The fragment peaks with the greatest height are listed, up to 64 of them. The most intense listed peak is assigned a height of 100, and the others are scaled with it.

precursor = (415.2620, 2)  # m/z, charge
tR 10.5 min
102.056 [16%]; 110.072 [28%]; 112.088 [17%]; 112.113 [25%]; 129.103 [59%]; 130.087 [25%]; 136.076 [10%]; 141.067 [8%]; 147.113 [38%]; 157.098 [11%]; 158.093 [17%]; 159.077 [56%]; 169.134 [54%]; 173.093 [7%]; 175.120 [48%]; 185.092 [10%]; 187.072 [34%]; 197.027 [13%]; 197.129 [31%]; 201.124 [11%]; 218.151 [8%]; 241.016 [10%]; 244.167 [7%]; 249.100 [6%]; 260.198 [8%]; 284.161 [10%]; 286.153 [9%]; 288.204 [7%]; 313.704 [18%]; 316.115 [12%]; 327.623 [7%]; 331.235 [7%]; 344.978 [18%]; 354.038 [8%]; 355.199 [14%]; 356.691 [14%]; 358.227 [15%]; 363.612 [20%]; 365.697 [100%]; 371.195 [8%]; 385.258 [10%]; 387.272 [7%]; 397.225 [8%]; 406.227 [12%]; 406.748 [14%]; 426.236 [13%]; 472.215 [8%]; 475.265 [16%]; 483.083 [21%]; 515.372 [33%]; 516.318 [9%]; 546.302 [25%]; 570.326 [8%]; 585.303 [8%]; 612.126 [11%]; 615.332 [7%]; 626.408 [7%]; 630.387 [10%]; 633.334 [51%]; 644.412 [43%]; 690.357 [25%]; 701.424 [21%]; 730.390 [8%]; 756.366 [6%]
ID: KAEAVALK (0.90)
Modified residues: none
Elemental formula: C37H68N10O11
Calculated mass: 828.5069 Da
Error: +3.1 ppm
Observed mass: 828.509 Da
What each peak is:
147.113: y1
260.198: y2
331.235: y3
630.387: y6
701.424: y7
570.326: b6
129.103: y1-H2O
130.087: y1-NH3
406.748: parent-NH3 2+
102.056: imm E

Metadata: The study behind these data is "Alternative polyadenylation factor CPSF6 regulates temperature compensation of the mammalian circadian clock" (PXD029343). The specimen is from Homo sapiens. Recorded for this sample: strain: U-2 OS; material: cells. Digested with trypsin. Spectra from Q Exactive HF, fragmentation method HCD.